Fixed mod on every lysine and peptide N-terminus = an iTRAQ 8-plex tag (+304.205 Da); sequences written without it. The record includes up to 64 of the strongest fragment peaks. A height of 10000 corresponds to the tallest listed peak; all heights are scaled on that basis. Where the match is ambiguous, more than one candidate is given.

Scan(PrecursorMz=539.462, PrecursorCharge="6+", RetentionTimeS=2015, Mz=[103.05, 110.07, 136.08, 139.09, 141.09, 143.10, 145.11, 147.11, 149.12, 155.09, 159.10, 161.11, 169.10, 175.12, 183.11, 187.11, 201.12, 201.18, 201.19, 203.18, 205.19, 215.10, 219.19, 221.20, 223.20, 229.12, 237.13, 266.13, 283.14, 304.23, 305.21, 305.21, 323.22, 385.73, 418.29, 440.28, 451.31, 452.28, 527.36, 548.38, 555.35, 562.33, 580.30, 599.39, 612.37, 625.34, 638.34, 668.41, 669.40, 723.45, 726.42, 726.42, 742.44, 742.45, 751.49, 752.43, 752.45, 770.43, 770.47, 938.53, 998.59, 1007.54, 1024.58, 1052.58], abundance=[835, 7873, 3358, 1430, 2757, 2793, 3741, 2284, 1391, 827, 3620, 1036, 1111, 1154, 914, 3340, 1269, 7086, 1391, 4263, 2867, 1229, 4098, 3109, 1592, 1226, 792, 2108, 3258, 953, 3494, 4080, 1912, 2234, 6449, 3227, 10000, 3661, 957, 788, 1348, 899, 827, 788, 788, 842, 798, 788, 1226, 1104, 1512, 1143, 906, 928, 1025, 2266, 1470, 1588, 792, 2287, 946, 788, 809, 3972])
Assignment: LHGGTPANFLDVGGGATVHQVTEAFK (probable)
Modifications: only the fixed ones
Chemical formula: C131[13C]14H227N39[15N]2O42
Calculated mass: 3230.7298 Da
Explained intensity: 36%
Backbone bonds with an ion: 9 of 25
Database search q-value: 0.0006
Protein: Succinate--CoA ligase [ADP-forming] subunit beta, mitochondrial (SUCLA2, A0ABI7ZC75)
Residues: 341-366
Species: Felis catus
Fragment annotation: y1 at 451.31, y6 at 998.59, b1 at 418.29, b2 at 555.35, b3 at 612.37, b4 at 669.40, b5 at 770.43, b5^2 at 385.73, b7 at 938.53, b8 at 1052.58, b5-18 at 752.43, a2 at 527.36, a5 at 742.45, a8 at 1024.58, int(PAN) at 283.14, imm H at 110.07, intact tag at 305.21

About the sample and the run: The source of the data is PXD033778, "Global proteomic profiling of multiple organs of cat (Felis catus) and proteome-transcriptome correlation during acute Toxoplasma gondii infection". The origin of the sample is Felis catus. The sample: time: 7 days post-infection. For digestion, trypsin was used. These spectra were measured on TripleTOF 5600.